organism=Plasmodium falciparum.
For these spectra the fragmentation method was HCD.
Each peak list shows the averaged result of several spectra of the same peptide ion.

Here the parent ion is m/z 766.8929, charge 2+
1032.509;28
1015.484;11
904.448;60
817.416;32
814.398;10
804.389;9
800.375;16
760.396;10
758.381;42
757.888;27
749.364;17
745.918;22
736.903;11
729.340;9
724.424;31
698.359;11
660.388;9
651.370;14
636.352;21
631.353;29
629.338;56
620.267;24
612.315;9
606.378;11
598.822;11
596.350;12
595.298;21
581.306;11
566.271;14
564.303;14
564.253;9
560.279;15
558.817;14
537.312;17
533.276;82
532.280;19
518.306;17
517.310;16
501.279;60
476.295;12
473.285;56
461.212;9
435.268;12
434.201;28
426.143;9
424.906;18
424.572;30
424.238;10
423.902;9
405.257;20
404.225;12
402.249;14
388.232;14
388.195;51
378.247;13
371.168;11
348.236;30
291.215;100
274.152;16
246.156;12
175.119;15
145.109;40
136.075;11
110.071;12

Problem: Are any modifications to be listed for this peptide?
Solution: Yes. Mods: an iTRAQ 4-plex tag on the N-terminus.

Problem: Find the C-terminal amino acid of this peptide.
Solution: R, arginine.

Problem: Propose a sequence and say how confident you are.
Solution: [iTRAQ4plex]-ENLQSGENLQTR (confidence 0.99)

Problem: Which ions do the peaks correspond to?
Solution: [(501.279, "b3"), (904.448, "y8"), (473.285, "a3"), (629.338, "b4"), (388.195, "b2"), (758.381, "parent-NH3(2+)"), (145.109, "cleaved tag"), (817.416, "y7"), (631.353, "y5"), (1032.509, "y9"), (757.888, "parent-H2O(2+)"), (517.310, "y4"), (274.152, "b1"), (175.119, "y1"), (404.225, "y3"), (246.156, "a1"), (371.168, "b2-NH3"), (698.359, "b5-H2O"), (1015.484, "y9-NH3"), (760.396, "y6"), (612.315, "b4-NH3")]

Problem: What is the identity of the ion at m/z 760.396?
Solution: The ion at m/z 760.396 is y6, corresponding to the last 6 residues (ENLQTR), charge 1+.

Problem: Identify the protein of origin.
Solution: Protein PFF0380w (PFF0380w, C6KSS5), residues 1129 to 1140.